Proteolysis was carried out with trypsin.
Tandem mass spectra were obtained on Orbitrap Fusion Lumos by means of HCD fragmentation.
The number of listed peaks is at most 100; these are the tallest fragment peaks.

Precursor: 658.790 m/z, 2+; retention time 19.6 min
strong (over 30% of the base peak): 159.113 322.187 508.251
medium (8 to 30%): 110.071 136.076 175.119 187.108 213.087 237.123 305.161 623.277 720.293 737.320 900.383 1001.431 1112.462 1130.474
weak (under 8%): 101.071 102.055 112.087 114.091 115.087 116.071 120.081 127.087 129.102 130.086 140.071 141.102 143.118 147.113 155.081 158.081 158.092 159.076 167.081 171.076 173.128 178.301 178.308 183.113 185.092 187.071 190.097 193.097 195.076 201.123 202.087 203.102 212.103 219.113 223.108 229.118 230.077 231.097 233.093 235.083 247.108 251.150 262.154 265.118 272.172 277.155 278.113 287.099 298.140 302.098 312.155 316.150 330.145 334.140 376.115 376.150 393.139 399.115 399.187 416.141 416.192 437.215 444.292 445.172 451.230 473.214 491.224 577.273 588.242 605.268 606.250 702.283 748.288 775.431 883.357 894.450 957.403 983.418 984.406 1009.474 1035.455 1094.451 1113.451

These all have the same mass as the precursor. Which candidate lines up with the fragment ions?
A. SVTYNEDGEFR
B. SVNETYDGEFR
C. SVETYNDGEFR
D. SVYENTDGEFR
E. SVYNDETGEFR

The peptide is SVETYNDGEFR (C). Tally of matched b and y ions: 7 for A, 7 for B, 11 for C, 7 for D and 6 for E.

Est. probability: 99%
Identified fragments:
102.06	immonium E
112.09	immonium R-NH3
120.08	immonium F
136.08	immonium Y
158.09	y1-NH3
159.08	int(GE-CO)
159.11	a2
175.12	y1
187.07	int(GE)
187.11	b2
201.12	int(VE-CO)
203.10	int(ET-CO)
213.09	int(ET-H2O)
229.12	int(VE)
230.08	int(ND)
231.10	int(ET)
237.12	int(TY-CO)
247.11	int(TY-H2O)
265.12	int(TY)
278.11	int(YN)
287.10	int(NDG)
298.14	b3-H2O
302.10	int(DGE)
305.16	y2-NH3
316.15	b3
322.19	y2
334.14	int(GEF)
393.14	int(YND)
399.19	b4-H2O
416.14	int(NDGE)
451.23	y3
491.22	y4-NH3
508.25	y4
605.27	y5-H2O
606.25	y5-NH3
623.28	y5
720.29	y6-NH3
737.32	y6
883.36	y7-NH3
900.38	y7
983.42	y8-H2O
984.41	y8-NH3
1001.43	y8
1112.46	y9-H2O
1113.45	y9-NH3
1130.47	y9